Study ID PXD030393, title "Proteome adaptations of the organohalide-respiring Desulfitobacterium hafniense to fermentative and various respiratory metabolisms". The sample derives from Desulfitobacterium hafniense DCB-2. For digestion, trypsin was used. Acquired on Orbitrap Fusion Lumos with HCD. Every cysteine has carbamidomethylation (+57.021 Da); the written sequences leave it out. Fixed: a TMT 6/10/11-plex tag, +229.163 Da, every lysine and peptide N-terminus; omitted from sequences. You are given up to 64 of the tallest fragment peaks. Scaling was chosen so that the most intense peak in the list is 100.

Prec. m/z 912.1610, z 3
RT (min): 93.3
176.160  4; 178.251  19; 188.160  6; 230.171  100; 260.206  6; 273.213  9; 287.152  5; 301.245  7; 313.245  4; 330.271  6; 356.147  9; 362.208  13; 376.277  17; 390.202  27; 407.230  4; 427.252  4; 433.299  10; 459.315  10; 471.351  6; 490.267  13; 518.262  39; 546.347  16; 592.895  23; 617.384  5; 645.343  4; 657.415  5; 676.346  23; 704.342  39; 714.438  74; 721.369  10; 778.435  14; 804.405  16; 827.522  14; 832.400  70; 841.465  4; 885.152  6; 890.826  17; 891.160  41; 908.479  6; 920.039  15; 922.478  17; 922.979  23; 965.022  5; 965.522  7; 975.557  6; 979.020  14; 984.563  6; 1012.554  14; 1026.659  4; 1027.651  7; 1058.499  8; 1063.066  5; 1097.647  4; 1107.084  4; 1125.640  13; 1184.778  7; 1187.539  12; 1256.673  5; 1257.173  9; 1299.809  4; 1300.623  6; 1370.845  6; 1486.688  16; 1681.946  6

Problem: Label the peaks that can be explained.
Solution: intact tag at 230.171; int. PEE at 356.147; a1 at 362.208; y1 at 376.277; b1 at 390.202; y2-CH4SO at 459.315; a2 at 490.267; b2 at 518.262; y3-CH4SO at 546.347; y4-CH4SO at 617.384; int. LADK at 657.415; a3 at 676.346; b3 at 704.342; y5-CH4SO at 714.438; y5 at 778.435; a4 at 804.405; y6-CH4SO at 827.522; b4 at 832.400; prec-CH4SO 3+ at 890.826; prec-CH4SO 3+ isotope at 891.160; b11 2+ at 922.478; b11 2+ isotope at 922.979; b12 2+ at 979.020; b6 at 1058.499; b14 2+ at 1063.066; y7-CH4SO at 1184.778; b7 at 1187.539; y8-CH4SO at 1299.809; b8 at 1300.623; y9-CH4SO at 1370.845; b10 at 1486.688

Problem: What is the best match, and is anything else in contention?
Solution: CQWQPEELADKLPASM(+15.99)K (very strong)